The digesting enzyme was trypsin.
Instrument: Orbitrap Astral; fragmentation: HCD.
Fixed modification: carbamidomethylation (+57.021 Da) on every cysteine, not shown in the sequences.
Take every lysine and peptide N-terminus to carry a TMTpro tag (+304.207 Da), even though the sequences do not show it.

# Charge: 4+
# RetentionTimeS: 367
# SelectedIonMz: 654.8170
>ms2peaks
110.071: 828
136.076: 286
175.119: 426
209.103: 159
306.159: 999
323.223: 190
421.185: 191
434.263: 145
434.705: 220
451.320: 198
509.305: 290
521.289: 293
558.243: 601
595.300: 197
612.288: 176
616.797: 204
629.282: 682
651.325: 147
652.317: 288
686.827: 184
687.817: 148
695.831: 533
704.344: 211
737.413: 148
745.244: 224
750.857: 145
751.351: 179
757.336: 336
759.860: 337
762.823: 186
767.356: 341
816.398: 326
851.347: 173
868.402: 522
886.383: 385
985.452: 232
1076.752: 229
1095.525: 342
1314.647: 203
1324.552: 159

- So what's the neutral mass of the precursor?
  Subtract 1.00728 from the m/z and multiply the result by 4: 2615.239 Da.

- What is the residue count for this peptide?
  The peptide is 20 residues long.

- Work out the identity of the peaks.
  175.119 [y1 +R], 306.159 [y2 +M], 421.185 [y3 +D], 558.243 [y4 +H], 629.282 [y5 +A], 757.336 [y6 +Q], 886.383 [y7 +E], 985.452 [y8 +V], 434.263 [b1 +E], 521.289 [b2 +S], 767.356 [b4 +MD], 868.402 [b5 +T], 1095.525 [b7 +IN], 616.797 [b8++ +H], 695.831 [b10++ +AS], 759.860 [b11++ +Q], 816.398 [b12++ +L], 686.827 [b10-H2O++], 750.857 [b11-H2O++], 751.351 [b11-NH3++], 209.103 [int. HA], 110.071 [immonium H]

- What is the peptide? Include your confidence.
  ESMDTINHASQLVEQAHDMR
Certainty: 99%
Other contenders: -